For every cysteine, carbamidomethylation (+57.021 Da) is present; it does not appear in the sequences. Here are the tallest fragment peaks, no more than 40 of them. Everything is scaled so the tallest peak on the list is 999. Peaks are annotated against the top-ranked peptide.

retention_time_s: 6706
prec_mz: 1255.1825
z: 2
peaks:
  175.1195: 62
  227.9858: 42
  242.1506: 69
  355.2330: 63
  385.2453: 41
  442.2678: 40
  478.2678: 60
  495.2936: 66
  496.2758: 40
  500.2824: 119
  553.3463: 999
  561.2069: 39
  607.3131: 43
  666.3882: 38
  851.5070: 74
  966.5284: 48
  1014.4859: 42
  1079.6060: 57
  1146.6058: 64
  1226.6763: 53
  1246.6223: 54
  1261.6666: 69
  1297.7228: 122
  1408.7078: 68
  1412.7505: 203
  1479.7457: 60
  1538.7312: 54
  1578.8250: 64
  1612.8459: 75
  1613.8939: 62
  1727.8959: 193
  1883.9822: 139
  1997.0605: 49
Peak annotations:
175.12 y1
553.35 y5
851.51 y8
966.53 y9
1079.61 y10
1226.68 y11
1297.72 y12
1412.75 y13
1612.85 y15
1727.90 y16
1883.98 y18
1997.06 y19
242.15 b2
355.23 b3
442.27 b4
495.29 b5-H2O
496.28 b5-NH3
666.39 b7-NH3
385.25 int LLSA
Candidate: QLLSALGVDSLDAFIDQAVPPAIR
Est. probability: 99%
Mods: none
Chemical formula: C113H185N29O35
Calculated monoisotopic mass: 2508.3588 Da
Error: -3.3 ppm
Backbone bonds with an ion: 15 of 23
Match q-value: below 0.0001
Protein's organism: Myxococcus xanthus
Measured neutral mass: 2508.350 Da
Order not shown by the fragments: Q1-L2, G7-V8, S10-L11, Q17-V19, P20-I23

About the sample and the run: Biological source: Myxococcus xanthus DK 1622. Recorded for this sample: strain: DK1622 derivative. The digest was prepared with trypsin. Instrument used: Q Exactive.